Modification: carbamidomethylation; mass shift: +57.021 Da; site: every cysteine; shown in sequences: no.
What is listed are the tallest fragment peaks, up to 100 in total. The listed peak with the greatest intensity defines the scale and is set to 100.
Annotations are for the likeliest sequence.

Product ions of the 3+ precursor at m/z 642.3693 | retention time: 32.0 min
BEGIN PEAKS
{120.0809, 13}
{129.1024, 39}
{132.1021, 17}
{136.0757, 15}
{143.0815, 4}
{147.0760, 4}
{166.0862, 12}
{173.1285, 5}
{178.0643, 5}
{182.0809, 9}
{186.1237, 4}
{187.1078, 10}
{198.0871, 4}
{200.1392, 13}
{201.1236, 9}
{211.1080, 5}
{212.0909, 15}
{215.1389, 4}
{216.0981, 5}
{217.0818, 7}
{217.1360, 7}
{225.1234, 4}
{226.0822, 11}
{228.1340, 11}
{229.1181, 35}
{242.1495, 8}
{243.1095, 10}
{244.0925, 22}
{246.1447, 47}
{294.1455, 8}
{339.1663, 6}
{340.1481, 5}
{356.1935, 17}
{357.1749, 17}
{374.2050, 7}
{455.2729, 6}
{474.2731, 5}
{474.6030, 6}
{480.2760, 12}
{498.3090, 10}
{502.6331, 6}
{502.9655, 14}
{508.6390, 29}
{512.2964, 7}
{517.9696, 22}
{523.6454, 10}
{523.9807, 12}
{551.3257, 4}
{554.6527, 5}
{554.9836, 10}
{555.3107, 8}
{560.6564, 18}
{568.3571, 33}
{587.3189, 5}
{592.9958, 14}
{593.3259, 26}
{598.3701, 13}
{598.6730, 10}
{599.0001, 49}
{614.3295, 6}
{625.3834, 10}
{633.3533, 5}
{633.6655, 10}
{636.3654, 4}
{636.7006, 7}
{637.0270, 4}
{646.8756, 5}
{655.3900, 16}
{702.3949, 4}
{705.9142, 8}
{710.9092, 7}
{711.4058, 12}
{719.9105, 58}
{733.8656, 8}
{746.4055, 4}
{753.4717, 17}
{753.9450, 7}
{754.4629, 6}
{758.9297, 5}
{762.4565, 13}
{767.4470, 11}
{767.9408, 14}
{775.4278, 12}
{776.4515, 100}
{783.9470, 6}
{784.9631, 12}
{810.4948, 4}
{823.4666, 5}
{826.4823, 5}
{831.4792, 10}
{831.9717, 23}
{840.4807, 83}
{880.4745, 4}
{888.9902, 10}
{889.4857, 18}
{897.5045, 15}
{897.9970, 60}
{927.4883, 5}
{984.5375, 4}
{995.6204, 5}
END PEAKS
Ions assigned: {"y1": 132.1021, "b2": 143.0815, "internal TV-CO": 173.1285, "internal GK": 186.1237, "internal TV": 201.1236, "internal NE-CO": 216.0981, "internal NE-H2O": 226.0822, "y2-H2O": 228.1340, "y2-NH3": 229.1181, "internal LQ": 242.1495, "internal QN": 243.1095, "internal NE": 244.0925, "y2": 246.1447, "y3-H2O": 356.1935, "y3-NH3": 357.1749, "y3": 374.2050, "b5": 455.2729, "b11(2+)": 498.3090, "b6-NH3": 551.3257, "b6": 568.3571, "b13(2+)": 598.3701, "b7": 625.3834, "parent-H2O(3+)": 636.3654, "parent-NH3(3+)": 636.7006, "b14-NH3(2+)": 646.8756, "b14(2+)": 655.3900, "b15-H2O(2+)": 710.9092, "b15(2+)": 719.9105, "b8": 753.4717, "b16-H2O(2+)": 767.4470, "b16-NH3(2+)": 767.9408, "b16(2+)": 776.4515, "b9": 810.4948, "b17-H2O(2+)": 831.4792, "b17-NH3(2+)": 831.9717, "b17(2+)": 840.4807, "b18-NH3(2+)": 888.9902, "b18-NH3(2+) 13C": 889.4857, "b18(2+)": 897.5045, "b11": 995.6204}
Match: AAGRVIGKGGKTVNELQNL
Confidence: confident, 99%
Precursor error: +0.3 ppm | Observed mass: 1924.086 Da | Order taken from the database: G3-V5, G10-K11, T12-V13

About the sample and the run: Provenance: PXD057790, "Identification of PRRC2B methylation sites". Sampled organism(s): Homo sapiens. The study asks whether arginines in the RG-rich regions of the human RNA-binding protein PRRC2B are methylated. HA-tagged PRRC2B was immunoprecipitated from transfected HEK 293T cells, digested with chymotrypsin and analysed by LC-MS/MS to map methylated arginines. Sample conditions: strain: HEK 293T; extract: chymotrypsin digest. The enzyme used for digestion was chymotrypsin. Peptides were fragmented with HCD and the spectra were recorded on Q Exactive.